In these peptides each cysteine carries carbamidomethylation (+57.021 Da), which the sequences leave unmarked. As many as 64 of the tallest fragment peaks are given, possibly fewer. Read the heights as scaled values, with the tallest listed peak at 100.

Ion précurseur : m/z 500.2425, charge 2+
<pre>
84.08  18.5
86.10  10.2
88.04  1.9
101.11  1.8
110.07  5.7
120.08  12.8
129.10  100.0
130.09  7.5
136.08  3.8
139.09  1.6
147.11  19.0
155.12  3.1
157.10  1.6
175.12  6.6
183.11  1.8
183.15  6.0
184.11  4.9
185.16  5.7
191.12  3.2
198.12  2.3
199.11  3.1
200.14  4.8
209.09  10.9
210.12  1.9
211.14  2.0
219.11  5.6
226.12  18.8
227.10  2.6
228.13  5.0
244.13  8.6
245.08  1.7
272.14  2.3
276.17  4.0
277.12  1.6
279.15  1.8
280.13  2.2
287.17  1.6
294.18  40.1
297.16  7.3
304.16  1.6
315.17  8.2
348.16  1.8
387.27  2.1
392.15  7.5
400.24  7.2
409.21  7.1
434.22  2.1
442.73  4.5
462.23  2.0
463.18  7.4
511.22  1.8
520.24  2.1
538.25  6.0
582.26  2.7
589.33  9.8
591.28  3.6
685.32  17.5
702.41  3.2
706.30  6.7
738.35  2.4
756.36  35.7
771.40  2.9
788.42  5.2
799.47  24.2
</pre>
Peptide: DKAFEDFK
How sure: confident, 99%
Modifications: none
Chemical formula: C46H66N10O15
Calculated mass: 998.4709 Da
Error: -0.5 ppm
Bond coverage: 7 of 7
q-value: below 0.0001
Precursor neutral mass: 998.470 Da
Order taken from the database: none
Ions assigned:
y1 +K 147.11
y2 +F 294.18
y3 +D 409.21
y4 +E 538.25
y5 +F 685.32
y6 +A 756.36
y7^2+ +K 442.73
b2 +DK 244.13
b3 +A 315.17
b4 +F 462.23
b5 +E 591.28
b6 +D 706.30
y1-H2O 129.10
y1-NH3 130.09
y2-H2O 276.17
y4-H2O 520.24
y6-H2O 738.35
y7-NH3^2+ 434.22
b2-H2O 226.12
b2-NH3 227.10
b3-H2O 297.16
a1 88.04
a3 287.17
internal AF-CO 191.12
internal AF 219.11
internal ED 245.08
internal FE 277.12
internal AFE 348.16
internal FED 392.15
internal AFED 463.18
imm K-NH3 84.08
imm K 101.11
imm F 120.08
Apparently also in the isolation window: AKPISDLVR (2+, m/z 499.80): y1 175.12, b2 200.14, y3 387.27, y5 589.33, y6 702.41, y7 799.47

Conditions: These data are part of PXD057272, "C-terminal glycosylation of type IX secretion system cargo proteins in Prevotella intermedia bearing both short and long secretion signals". The origin of the sample is Prevotella intermedia ATCC 25611 = DSM 20706. Sample details: strain: ATCC 25611; medium: brain-heart infusion and tryptic soy broth with hemin, vitamin K and cysteine; time: 24 h growth. The digestion used trypsin. Instrument = Orbitrap Fusion Lumos.